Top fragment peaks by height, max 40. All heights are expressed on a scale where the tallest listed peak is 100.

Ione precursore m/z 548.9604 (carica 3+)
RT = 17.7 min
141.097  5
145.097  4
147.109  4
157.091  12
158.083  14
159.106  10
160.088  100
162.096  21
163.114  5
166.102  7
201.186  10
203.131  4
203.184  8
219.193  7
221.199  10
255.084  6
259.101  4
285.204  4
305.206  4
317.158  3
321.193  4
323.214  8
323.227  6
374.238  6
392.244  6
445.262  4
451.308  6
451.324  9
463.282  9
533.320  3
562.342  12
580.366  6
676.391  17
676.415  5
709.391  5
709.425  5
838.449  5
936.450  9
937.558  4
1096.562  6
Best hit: [iTRAQ8plex]-SAVNMEEEK[iTRAQ8plex] (very strong, 99%)
Mods: an iTRAQ 8-plex tag on the N-terminus and an iTRAQ 8-plex tag on K9; Bonds covered: 8 of 8; Taxon: Mus musculus; Order not fixed by the main ion series: none
Fragment annotation: y1 at 451.32; y2 at 580.37; y3 at 709.39; y4 at 838.45; b1 at 392.24; b2 at 463.28; b3 at 562.34; b4 at 676.39

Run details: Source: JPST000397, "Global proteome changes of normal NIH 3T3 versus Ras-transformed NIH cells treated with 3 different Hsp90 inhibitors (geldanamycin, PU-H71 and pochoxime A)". Organism: Mus musculus. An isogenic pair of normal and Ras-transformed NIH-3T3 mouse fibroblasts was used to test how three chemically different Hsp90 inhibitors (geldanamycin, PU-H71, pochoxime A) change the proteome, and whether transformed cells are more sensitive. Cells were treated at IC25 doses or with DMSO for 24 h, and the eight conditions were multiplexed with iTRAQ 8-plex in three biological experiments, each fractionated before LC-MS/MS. Sample details: material: cultured fibroblast cells; time: 24 h treatment; medium: DMEM with 10% fetal bovine serum; mixed in run: normal NIH-3T3 and Ras-transformed NIH-3T3 cells treated with vehicle (DMSO), geldanamycin, PU-H71 or pochoxime A. Proteins were digested with trypsin. MS/MS acquired on TripleTOF 5600.